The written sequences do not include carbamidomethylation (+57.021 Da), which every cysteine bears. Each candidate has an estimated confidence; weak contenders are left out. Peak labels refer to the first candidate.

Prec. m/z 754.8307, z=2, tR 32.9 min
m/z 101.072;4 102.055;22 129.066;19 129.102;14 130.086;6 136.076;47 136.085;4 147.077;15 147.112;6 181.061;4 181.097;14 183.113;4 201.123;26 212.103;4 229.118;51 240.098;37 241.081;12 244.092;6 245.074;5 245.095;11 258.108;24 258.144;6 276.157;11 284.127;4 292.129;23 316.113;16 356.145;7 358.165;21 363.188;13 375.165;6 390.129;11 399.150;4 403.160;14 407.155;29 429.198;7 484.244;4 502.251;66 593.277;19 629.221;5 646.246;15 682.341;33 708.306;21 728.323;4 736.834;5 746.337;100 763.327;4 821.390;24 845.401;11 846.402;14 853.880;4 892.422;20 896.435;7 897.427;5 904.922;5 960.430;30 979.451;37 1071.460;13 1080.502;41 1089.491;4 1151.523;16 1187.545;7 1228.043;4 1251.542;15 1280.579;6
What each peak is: 147.112 -> y1; 276.157 -> y2; 502.251 -> y4; 746.337 -> y6; 845.401 -> y7; 960.430 -> y8; 1251.542 -> y10; 258.108 -> b2; 763.327 -> b6; 129.102 -> y1-H2O; 130.086 -> y1-NH3; 258.144 -> y2-H2O; 484.244 -> y4-H2O; 682.341 -> y6-CH4SO; 728.323 -> y6-H2O; 896.435 -> y8-CH4SO; 1071.460 -> y9-NH3; 240.098 -> b2-H2O; 241.081 -> b2-NH3; 403.160 -> b3-H2O; 646.246 -> b5-H2O; 102.055 -> a1; 244.092 -> int. QD; 245.095 -> int. PM[Oxidation]; 292.129 -> int. QY; 356.145 -> int. PEE; 407.155 -> int. YQD; 101.072 -> immonium Q; 136.076 -> immonium Y
Match: EQYQDVPM[Oxidation]PEEK
Confidence: probable
Elemental formula: C64H97N15O25S
Explained intensity: 56%
Cleavages seen: 7 of 11
Neutral mass: 1507.647 Da
Residues whose order the peaks leave open: E1-Q2, Y3-Q4, P7-M8, P9-E10
Probable second peptide in the scan: LDEATSALDTESEK [z=2] - 229.118 -> b2; 363.188 -> y3; 429.198 -> b4; 593.277 -> y5; 708.306 -> y6; 821.390 -> y7; 892.422 -> y8; 979.451 -> y9; 1080.502 -> y10; 1280.579 -> y12

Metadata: Origin (species): Homo sapiens. Sample conditions: method: Q Exactive, LC-MS/MS. The technique used to fragment the peptides was HCD.